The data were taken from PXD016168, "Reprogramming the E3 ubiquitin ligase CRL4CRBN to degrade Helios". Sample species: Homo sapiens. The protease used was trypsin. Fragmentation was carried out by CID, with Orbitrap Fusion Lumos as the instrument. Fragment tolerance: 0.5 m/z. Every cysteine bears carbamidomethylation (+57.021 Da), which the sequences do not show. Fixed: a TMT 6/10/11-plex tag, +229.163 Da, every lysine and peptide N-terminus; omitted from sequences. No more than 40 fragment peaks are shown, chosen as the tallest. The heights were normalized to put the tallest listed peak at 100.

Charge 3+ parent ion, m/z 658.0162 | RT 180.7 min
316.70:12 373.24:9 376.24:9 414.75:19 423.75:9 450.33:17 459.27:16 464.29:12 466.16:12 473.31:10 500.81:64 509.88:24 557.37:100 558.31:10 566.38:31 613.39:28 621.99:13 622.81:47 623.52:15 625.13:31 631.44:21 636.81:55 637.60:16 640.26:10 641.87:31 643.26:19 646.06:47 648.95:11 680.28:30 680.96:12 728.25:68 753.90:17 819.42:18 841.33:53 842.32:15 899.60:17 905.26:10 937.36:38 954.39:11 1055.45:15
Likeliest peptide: PHPAITATLLDFMCR (confidence 99%)
Elemental formula: C85[13C]4H143N22[15N]O23S2 | Theoretical neutral mass: 1971.0273 Da | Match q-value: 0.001 | Source protein: Integrator complex subunit 3 (INTS3, Q68E01) | Position in protein: 426-440 | Protein's organism: Homo sapiens | Observed mass: 1971.027 Da
Peaks accounted for:
316.70 12 b4²⁺
373.24 9 b5²⁺
376.24 9 n/a
414.75 19 n/a
423.75 9 b6²⁺
450.33 17 b7-H2O²⁺
459.27 16 b7²⁺
464.29 12 b2
466.16 12 y3
473.31 10 n/a
500.81 64 b8-H2O²⁺
509.88 24 b8²⁺
557.37 100 b9-H2O²⁺
558.31 10 n/a
566.38 31 b9²⁺
613.39 28 y4
621.99 13 n/a
622.81 47 b10²⁺
623.52 15 n/a
625.13 31 n/a
631.44 21 n/a
636.81 55 n/a
637.60 16 n/a
640.26 10 n/a
641.87 31 n/a
643.26 19 n/a
646.06 47 n/a
648.95 11 n/a
680.28 30 b11²⁺
680.96 12 n/a
728.25 68 y5
753.90 17 b12²⁺
819.42 18 b13²⁺
841.33 53 y6
842.32 15 y6+i
899.60 17 b14²⁺ or b7-H2O
905.26 10 n/a
937.36 38 n/a
954.39 11 y7
1055.45 15 y8